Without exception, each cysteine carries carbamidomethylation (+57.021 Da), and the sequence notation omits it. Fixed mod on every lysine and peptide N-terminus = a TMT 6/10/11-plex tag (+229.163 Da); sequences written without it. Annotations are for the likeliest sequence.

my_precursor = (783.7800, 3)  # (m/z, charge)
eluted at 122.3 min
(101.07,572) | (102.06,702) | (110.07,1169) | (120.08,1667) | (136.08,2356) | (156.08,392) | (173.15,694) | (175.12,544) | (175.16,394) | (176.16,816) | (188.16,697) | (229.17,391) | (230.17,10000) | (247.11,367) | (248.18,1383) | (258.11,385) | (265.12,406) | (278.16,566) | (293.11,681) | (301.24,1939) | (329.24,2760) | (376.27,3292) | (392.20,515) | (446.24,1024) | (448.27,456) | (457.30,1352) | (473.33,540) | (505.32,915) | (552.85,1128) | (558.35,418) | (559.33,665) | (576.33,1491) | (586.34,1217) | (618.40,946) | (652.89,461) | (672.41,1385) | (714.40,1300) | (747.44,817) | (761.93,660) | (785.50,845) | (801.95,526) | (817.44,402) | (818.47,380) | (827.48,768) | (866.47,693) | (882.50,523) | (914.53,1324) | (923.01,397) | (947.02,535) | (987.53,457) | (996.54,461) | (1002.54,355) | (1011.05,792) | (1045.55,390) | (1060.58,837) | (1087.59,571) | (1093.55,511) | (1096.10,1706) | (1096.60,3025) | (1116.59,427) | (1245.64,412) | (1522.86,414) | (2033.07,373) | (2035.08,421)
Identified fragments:
m/z 376.27: y1+
m/z 505.32: y2+
m/z 618.40: y3+
m/z 747.44: y4+
m/z 552.85: y5++
m/z 652.89: y7++
m/z 1522.86: y9+
m/z 761.93: y9++
m/z 818.47: y10++
m/z 882.50: y11++
m/z 947.02: y12++
m/z 1011.05: y13++
m/z 329.24: b1+
m/z 457.30: b2+
m/z 586.34: b3+
m/z 714.40: b4+
m/z 827.48: b5+
m/z 1045.55: b7+
m/z 1116.59: b8+
m/z 1245.64: b9+
m/z 801.95: b10++
m/z 866.47: b11++
m/z 923.01: b12++
m/z 987.53: b13++
m/z 1002.54: y13-NH3++
m/z 301.24: a1+
m/z 558.35: a3+
m/z 101.07: Q immonium
m/z 102.06: E immonium
m/z 230.17: whole tag
Best hit: VQEQLSMAEKELEK
Confidence in the match: confident, 99%
Runners-up: none
Formula: C94[13C]12H180N21[15N]3O32S
Precursor error: -2.0 ppm
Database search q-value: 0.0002
Protein: Leucine zipper transcription factor-like protein 1 (Lztfl1, Q9JHQ5)
Position in protein: 250-263
Taxon: Mus musculus

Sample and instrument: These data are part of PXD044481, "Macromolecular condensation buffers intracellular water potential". Material from Mus musculus was analysed. Sample details: material: primary lung fibroblasts; tmt channels: control, hypoosmotic, hyperosmotic, low temperature, high temperature (duplicates) mixed in one run. Enzyme used for proteolysis: trypsin. Spectra were recorded on Q Exactive using HCD fragmentation.